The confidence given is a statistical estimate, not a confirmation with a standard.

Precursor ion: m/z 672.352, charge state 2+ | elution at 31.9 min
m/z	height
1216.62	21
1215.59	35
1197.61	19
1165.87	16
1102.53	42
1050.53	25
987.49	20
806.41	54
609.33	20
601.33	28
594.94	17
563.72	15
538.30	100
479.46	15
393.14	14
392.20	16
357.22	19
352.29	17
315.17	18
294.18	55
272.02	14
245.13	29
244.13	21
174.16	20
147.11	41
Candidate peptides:
1) KLDNYTAPFFK | 0.99
Molecular formula: C65H94N14O17 | Calculated monoisotopic mass: 1342.6921 Da | Backbone bonds with an ion: 6 of 10 | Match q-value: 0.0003 | Neutral mass: 1342.689 Da | Order taken from the database: N4-A7, P8-F9
Matched peaks: y1+ 147.11, y2+ 294.18, y4+ 538.30, y8+ 987.49, y9+ 1102.53, y10+ 1215.59, b3+ 357.22, b7+ 806.41, b9+ 1050.53, b10+ 1197.61, int(PF) 245.13, int(PFF) 392.20, int(DNY) 393.14

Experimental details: The study asks how the CCCH zinc finger protein MD3 controls male gametocyte development in Plasmodium falciparum. Proximity labelling (BioID) of MD3 in gametocytes, followed by mass spectrometry of the biotinylated proteins, was used to map its interaction network. Proteolytic enzyme: trypsin. Method used for fragmentation: HCD.